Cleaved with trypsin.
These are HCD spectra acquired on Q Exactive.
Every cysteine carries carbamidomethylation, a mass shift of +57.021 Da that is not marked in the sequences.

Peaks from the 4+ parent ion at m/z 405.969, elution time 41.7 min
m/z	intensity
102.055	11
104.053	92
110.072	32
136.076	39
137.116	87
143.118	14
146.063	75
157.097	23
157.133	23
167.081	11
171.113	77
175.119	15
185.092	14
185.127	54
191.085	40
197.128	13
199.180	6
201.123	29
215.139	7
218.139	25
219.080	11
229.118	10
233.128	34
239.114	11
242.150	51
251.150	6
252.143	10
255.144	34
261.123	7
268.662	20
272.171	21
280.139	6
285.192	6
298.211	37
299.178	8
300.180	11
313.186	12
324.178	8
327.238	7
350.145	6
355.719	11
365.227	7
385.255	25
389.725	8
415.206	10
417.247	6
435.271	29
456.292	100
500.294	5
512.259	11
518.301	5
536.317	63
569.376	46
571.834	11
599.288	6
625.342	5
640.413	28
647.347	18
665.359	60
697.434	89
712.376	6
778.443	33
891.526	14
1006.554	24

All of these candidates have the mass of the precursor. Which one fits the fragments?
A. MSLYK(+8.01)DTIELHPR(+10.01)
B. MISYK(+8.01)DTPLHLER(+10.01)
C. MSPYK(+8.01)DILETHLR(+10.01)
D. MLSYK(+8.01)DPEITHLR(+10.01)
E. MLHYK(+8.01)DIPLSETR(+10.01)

Option: C; peptide: MSPYK(+8.01)DILETHLR(+10.01). How many b and y ions does each candidate match? 2 for A, 1 for B, 13 for C, 8 for D and 2 for E.

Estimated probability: 99%
Peak annotations:
185.127,y1
298.211,y2
435.271,y3
218.139,y3 2+
536.317,y4
268.662,y4 2+
665.359,y5
778.443,y6
389.725,y6 2+
891.526,y7
1006.554,y8
571.834,y9 2+
219.080,b2
647.347,y5-H2O
324.178,y5-H2O 2+
191.085,a2
365.227,int(K(+8.01)DI)
415.206,int(YK(+8.01)D)
512.259,int(PYK(+8.01)D)
625.342,int(PYK(+8.01)DI)
102.055,imm. E
104.053,imm. M
110.072,imm. H
136.076,imm. Y